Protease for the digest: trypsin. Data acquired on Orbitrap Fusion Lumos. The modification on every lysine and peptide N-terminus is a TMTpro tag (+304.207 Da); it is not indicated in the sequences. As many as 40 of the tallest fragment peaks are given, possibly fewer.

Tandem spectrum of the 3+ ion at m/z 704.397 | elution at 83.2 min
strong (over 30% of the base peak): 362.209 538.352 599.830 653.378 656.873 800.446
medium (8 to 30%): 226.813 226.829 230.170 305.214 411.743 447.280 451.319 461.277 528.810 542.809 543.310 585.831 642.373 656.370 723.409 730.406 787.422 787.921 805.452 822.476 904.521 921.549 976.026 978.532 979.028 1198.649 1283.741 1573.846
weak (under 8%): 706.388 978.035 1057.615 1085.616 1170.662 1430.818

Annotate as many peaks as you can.
305.214 tag ion | 362.209 b3^2+ | 411.743 b4^2+ | 451.319 y1 | 461.277 b5^2+ | 538.352 y2 | 542.809 b6^2+ | 543.310 b6^2+ 13C | 599.830 b7^2+ | 653.378 y3 | 656.370 b8^2+ | 656.873 b8^2+ 13C | 706.388 b3-17 | 723.409 b3 | 787.422 b10^2+ | 787.921 b10^2+ 13C | 800.446 y4 | 805.452 b4-17 | 822.476 b4 | 904.521 b5-17 | 921.549 b5 | 1170.662 a7 | 1198.649 b7

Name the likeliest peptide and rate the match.
RFDVVYNLFN[Deamidated]SK (high)

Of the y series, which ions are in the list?
y1, y2, y3 and y4.